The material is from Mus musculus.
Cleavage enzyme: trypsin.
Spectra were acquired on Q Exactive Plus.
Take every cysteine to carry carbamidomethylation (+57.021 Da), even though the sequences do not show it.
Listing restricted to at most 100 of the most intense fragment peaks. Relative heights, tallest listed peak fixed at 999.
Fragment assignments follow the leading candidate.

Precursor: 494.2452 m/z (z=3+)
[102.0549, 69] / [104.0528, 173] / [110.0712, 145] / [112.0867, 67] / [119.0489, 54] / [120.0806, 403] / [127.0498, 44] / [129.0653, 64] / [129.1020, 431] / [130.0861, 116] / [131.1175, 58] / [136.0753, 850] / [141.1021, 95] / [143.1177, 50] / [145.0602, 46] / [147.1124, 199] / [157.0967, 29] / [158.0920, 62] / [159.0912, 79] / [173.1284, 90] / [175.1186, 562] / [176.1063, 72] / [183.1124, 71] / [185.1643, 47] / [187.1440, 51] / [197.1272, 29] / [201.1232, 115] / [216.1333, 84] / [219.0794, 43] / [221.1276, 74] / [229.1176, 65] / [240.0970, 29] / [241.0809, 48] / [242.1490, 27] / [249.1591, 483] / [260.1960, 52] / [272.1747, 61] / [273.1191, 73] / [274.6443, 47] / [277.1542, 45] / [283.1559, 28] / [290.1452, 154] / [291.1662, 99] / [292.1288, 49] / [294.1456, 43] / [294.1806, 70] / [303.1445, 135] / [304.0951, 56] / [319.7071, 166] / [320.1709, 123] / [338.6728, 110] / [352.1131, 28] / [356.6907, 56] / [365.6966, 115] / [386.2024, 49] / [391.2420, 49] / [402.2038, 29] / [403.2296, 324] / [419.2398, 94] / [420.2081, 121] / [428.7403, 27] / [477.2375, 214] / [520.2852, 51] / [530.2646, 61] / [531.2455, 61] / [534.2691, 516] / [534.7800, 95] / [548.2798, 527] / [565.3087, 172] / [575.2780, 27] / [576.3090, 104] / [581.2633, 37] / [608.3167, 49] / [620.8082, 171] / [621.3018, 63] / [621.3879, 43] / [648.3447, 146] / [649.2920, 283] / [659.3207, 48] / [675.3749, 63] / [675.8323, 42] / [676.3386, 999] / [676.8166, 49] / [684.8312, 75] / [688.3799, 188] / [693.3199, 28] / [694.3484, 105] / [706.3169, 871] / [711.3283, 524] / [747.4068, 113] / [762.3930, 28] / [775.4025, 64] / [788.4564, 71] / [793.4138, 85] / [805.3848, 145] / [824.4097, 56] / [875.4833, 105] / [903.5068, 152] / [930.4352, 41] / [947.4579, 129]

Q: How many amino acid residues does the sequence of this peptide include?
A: Number of residues: 12.

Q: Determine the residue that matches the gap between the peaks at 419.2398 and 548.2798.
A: They sit 129.0400 apart, and that matches glutamate (E) (residue mass 129.0426).

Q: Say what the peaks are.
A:
175.1186 → y1
290.1452 → y2
403.2296 → y3
534.2691 → y4
649.2920 → y5
706.3169 → y6
805.3848 → y7
320.1709 → b2
419.2398 → b3
548.2798 → b4
274.6443 → b4++
676.3386 → b5
338.6728 → b5++
775.4025 → b6
947.4579 → b8
158.0920 → y1-NH3
273.1191 → y2-NH3
386.2024 → y3-NH3
303.1445 → b2-NH3
930.4352 → b8-NH3
391.2420 → a3
520.2852 → a4
648.3447 → a5
129.1020 → internal VG-CO
157.0967 → internal VG
201.1232 → internal VE-CO
229.1176 → internal VE
304.0951 → internal GDM
102.0549 → imm E
104.0528 → imm M
112.0867 → imm R-NH3
136.0753 → imm Y

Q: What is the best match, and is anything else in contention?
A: YRVEQVGDMIDR
Assignment confidence: 0.99
Alternative assignments: -

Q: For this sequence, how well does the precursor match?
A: The mass error is -0.2 ppm, as the calculated m/z is 494.2453.

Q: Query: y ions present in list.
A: y1, y2, y3, y4, y5, y6 and y7.